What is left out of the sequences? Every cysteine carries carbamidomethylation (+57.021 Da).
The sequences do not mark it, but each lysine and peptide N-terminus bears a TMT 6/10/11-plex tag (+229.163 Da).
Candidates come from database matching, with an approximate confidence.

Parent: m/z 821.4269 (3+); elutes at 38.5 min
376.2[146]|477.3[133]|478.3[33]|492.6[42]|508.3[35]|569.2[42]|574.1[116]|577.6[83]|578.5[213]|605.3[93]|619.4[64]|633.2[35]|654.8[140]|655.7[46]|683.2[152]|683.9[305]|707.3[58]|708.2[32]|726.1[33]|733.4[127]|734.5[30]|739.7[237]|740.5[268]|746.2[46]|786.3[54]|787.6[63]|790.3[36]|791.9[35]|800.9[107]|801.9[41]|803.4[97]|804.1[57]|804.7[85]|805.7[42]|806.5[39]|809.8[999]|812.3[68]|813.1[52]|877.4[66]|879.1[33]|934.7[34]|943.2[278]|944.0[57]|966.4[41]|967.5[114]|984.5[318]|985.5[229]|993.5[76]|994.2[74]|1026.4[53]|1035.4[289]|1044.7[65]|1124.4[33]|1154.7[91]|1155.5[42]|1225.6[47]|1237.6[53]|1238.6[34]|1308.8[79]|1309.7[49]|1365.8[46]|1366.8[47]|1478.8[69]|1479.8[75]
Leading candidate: DFLQGSSCIAGIYNETTK (high, 99%)
Chemical formula: C102[13C]8H174N24[15N]2O35S | Error: +1.0 ppm | Bonds covered: 13 of 17 | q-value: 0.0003 | Protein match: Desmoplakin (DSP, P15924) | Organism: Homo sapiens | Neutral mass: 2461.259 Da
Assignments: 376.2 is y1 | 477.3 is y2 | 707.3 is y4 | 984.5 is y6 | 1154.7 is y8 | 1225.6 is y9 | 605.3 is b3 | 733.4 is b4 | 790.3 is b5 | 877.4 is b6 | 1124.4 is b8 | 1237.6 is b9 | 619.4 is b9++ | 1308.8 is b10 | 654.8 is b10++ | 1365.8 is b11 | 683.2 is b11++ | 1478.8 is b12 | 739.7 is b12++ | 943.2 is b15++ | 993.5 is b16++ | 803.4 is y5-H2O | 967.5 is y6-NH3 | 478.3 is y2 iso1 | 708.2 is y4 iso1 | 734.5 is b4 iso1 | 985.5 is y6 iso1 | 1155.5 is y8 iso1 | 1238.6 is b9 iso1 | 1309.7 is b10 iso1 | 1366.8 is b11 iso1 | 1479.8 is b12 iso1

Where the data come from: The sample is from Homo sapiens. Lysates reduced (TCEP), alkylated (iodoacetamide), SP3 on-bead Lys-C/trypsin digestion, TMT labelling, pooling, high-pH reversed-phase fractionation into 24 fractions; LC-MS/MS with FAIMS on Orbitrap Fusion. Enzymatic digestion was performed using trypsin. Mass spectrometer: Orbitrap Fusion. Fragmentation method: CID. Fragment masses are of low resolution, good to about 0.5 m/z.